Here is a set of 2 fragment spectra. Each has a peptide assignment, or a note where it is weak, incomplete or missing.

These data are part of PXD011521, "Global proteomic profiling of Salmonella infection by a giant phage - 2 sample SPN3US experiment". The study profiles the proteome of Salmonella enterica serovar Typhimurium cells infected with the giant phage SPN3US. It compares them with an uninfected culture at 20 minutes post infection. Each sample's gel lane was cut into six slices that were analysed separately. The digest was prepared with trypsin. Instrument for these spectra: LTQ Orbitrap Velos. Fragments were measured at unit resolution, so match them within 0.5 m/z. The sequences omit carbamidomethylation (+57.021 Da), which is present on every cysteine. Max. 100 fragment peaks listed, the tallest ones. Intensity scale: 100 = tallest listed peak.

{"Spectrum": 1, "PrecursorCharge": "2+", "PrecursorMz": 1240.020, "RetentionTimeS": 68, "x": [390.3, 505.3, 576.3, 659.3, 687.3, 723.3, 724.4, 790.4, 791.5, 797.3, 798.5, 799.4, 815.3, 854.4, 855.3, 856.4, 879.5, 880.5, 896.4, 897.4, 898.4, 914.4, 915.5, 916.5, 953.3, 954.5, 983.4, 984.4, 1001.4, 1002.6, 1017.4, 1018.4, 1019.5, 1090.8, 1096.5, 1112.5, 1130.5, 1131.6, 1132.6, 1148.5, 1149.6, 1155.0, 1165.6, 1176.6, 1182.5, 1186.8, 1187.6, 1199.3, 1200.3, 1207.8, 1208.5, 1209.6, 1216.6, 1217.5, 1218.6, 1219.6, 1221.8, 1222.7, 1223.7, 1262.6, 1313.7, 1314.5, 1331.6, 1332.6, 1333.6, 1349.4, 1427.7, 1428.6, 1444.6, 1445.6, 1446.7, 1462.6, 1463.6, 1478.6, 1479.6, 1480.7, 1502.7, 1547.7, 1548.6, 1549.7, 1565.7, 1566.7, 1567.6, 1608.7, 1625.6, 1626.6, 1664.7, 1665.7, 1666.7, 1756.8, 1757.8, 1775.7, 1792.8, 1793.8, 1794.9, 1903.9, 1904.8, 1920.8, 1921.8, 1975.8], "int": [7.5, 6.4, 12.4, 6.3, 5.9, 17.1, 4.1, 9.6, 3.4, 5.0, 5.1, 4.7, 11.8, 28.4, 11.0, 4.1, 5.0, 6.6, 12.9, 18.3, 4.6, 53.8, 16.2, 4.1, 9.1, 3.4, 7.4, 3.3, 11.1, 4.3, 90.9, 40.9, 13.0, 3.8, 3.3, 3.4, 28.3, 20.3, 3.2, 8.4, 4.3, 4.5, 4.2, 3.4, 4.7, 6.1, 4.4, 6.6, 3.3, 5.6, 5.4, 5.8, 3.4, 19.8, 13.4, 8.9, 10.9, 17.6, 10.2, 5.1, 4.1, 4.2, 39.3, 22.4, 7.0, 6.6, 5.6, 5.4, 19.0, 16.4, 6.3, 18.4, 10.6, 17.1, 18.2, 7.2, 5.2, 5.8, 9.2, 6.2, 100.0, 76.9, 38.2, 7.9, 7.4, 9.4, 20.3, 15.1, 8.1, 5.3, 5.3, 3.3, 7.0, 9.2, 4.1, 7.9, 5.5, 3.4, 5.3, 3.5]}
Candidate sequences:
- NGEEEQQVSFNSIYMM[Oxidation]ADSGAR | 50%
- DGQEEQQVSFNSIYMM[Oxidation]ADSGAR | 50%
Assignments, taking the likeliest candidate: y4 (390.3); y5 (505.3); y6 (576.3); a6 (659.3); b6 (687.3); y7 (723.3); y7 iso1 (724.4); b7-18 (797.3); b7-17 (798.5); b7 (815.3); y8 (854.4); y8 iso1 (855.3); b8-18 (896.4); b8-17 (897.4); b8-17 iso1 (898.4); b8 (914.4); b8 iso1 (915.5); b9-18 (983.4); b9 (1001.4); y9 (1017.4); y9 iso1 (1018.4); y10-18 (1112.5); y10 or b10-18 (1130.5); b10 (1148.5); b10 iso1 (1149.6); y11 (1217.5); y11 iso1 (1218.6); b11 (1262.6); y12-18 (1313.7); y12-17 (1314.5); y12 (1331.6); b13-18 (1444.6); b13 (1462.6); b13 iso1 (1463.6); y13 (1478.6); y13 iso1 (1479.6); y14-18 (1547.7); y14-17 (1548.6); y14-17 iso1 (1549.7); y14 (1565.7); y14 iso1 (1566.7); b14-17 (1608.7); b14 (1625.6); y15 (1664.7); y15 iso1 (1665.7); b15 (1756.8); b15 iso1 (1757.8); y16 (1792.8); y16 iso1 (1793.8); y17 (1920.8)

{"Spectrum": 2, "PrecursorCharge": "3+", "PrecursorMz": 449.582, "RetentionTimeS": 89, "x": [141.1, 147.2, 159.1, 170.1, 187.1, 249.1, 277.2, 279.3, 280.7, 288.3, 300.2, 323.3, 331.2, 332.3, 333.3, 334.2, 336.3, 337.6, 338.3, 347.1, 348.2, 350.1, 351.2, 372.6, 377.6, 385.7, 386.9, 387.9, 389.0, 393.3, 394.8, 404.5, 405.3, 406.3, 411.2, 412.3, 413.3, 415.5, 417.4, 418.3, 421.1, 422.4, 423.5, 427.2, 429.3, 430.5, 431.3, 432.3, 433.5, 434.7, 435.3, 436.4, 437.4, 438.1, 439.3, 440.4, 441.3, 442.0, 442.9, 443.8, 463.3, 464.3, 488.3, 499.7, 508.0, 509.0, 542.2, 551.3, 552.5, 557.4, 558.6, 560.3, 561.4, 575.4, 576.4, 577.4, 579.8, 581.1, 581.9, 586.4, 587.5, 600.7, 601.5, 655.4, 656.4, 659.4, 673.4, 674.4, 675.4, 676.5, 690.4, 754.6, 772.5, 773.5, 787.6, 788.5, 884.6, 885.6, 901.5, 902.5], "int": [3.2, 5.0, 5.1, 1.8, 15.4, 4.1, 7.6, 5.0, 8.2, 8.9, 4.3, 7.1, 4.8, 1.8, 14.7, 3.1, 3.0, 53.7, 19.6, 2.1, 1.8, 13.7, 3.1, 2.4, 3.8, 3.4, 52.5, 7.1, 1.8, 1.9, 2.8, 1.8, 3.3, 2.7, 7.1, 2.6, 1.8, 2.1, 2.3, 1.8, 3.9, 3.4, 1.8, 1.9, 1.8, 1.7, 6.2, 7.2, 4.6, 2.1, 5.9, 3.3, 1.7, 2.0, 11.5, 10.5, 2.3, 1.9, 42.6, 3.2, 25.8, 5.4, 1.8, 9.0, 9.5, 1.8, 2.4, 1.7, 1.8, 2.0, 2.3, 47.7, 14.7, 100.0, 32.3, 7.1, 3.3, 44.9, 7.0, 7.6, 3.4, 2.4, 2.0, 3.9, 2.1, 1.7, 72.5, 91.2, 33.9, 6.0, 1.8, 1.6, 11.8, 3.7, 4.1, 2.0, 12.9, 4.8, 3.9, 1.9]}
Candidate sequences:
- GEYLPIVELWK | 50%
- GEYLPLVELWK | 50%
Assignments, taking the likeliest candidate: y1 (147.2); b2 (187.1); b5^2 (280.7); y4^2 (288.3); y2 (333.3); b6^2 or y5^2 (337.6); b3 (350.1); b3 iso1 (351.2); b7^2 (386.9); y7^2 (442.9); b4 (463.3); b4 iso1 (464.3); y8^2 (499.7); b9^2 (508.0); b5 (560.3); b5 iso1 (561.4); y4 (575.4); y4 iso1 (576.4); y9^2 (581.1); b6-18 (655.4); b6 (673.4); y5 (674.4); y5 iso1 (675.4); b7 (772.5); b7 iso1 (773.5); y6 (787.6); y6 iso1 (788.5); y7 (884.6); y7 iso1 (885.6); b8 (901.5); b8 iso1 (902.5)